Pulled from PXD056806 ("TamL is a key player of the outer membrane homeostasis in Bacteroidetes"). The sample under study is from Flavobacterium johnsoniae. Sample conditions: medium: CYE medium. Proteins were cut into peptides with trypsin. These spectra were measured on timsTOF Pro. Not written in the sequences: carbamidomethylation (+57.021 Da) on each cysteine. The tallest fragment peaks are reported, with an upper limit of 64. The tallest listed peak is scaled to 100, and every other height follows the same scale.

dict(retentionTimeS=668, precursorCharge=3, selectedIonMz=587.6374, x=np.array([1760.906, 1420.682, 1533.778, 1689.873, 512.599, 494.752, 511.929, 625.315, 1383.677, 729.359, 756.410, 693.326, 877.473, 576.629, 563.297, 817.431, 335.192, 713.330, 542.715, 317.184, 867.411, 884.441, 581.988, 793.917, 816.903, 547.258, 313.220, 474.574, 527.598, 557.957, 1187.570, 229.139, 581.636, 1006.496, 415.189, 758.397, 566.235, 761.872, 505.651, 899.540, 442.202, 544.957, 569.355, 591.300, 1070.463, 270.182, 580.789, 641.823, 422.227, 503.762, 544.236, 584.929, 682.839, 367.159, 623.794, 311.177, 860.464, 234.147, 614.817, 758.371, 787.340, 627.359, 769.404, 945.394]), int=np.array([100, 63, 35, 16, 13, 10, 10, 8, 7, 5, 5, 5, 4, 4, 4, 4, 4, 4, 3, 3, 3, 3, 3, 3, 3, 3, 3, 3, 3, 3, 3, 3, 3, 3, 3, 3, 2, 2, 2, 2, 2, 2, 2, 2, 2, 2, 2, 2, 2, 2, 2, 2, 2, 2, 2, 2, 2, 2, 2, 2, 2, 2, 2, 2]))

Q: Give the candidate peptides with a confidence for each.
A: AGVIGNKDEGKEVETSK 99%

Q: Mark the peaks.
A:
* 234.15 = y2
* 335.19 = y3
* 563.30 = y5
* 877.47 = y8
* 1006.50 = y9
* 503.76 = y9^2
* 625.32 = y11^2
* 1420.68 = y13
* 1533.78 = y14
* 511.93 = y14^3
* 1689.87 = y16
* 884.44 = b9
* 317.18 = y3-18
* 494.75 = y9-18^2
* 758.40 = y14-18^2
* 867.41 = b9-17
* 591.30 = b12-17^2
* 581.64 = p-18^3
* 1760.91 = p
* 270.18 = internal GVI
* 415.19 = internal GNKD